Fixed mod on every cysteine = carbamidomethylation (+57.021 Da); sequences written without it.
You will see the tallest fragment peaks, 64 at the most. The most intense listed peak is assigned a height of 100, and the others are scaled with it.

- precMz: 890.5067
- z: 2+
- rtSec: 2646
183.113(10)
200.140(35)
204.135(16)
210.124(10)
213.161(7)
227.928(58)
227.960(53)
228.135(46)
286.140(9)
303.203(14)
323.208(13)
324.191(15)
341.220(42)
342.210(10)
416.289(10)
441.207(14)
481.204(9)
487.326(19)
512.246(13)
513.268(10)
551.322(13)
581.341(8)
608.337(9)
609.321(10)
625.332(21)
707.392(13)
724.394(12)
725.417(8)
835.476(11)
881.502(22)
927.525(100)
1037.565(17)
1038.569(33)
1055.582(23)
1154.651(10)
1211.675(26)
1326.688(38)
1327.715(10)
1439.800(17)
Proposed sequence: QVLLDGVQPSNAAALVGK (prob. 99%)
Calculated monoisotopic mass: 1778.9890 Da | Error: +5.5 ppm | Backbone bonds with an ion: 12 of 17 | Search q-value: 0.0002 | Measured neutral mass: 1778.999 Da
Interpreted peaks:
204.135 y2
303.203 y3
416.289 y4
487.326 y5
927.525 y10
1055.582 y11
1154.651 y12
1211.675 y13
1326.688 y14
1439.800 y15
228.135 b2
341.220 b3
725.417 b7
1037.565 b10
1038.569 y11-NH3
210.124 b2-H2O
323.208 b3-H2O
324.191 b3-NH3
551.322 b5-H2O
608.337 b6-H2O
609.321 b6-NH3
835.476 b8-H2O
200.140 a2
881.502 precursor-H2O++
213.161 int VL
286.140 int LDG
441.207 int PSNAA
512.246 int PSNAAA

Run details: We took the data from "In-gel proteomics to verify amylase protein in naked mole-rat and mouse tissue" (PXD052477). Organisms in this study: Mus musculus and Heterocephalus glaber. Conditions of this sample: extract: in-gel tryptic digest. The digest was prepared with trypsin. For these measurements the instrument was Orbitrap Exploris 480 and fragmentation was done by HCD.